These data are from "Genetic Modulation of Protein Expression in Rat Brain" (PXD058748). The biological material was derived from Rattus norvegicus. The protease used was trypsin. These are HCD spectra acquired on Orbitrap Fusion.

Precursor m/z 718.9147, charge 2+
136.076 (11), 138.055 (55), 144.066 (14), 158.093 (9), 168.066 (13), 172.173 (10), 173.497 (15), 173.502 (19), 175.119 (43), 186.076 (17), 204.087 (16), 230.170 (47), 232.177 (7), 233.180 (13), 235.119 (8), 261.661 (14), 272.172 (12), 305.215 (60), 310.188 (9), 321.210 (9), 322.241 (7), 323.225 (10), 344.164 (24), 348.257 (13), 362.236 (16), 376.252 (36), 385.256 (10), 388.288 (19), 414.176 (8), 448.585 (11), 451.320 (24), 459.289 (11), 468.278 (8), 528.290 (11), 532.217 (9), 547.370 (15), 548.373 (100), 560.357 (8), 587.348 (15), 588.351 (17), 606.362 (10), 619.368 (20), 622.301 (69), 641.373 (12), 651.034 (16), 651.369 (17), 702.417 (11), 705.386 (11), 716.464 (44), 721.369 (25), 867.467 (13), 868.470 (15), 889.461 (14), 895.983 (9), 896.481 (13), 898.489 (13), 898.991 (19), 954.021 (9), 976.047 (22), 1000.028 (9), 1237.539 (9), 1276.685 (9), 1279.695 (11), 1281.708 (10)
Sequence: [+304.2071]-SDDVPAPK[+304.2071] (prob. 0.90)
Modifications: a TMTpro tag on the N-terminus and a TMTpro tag on K8 | Precursor mass error: -1.4 ppm | Explained intensity: 28% | Residues the ladder does not order: S1-D3, P5-A6
Fragment matches: [(305.22, "tag ion"), (451.32, "y_1+"), (548.37, "y_2+"), (622.30, "b_3+"), (716.46, "y_4+"), (721.37, "b_4+"), (889.46, "b_6+")]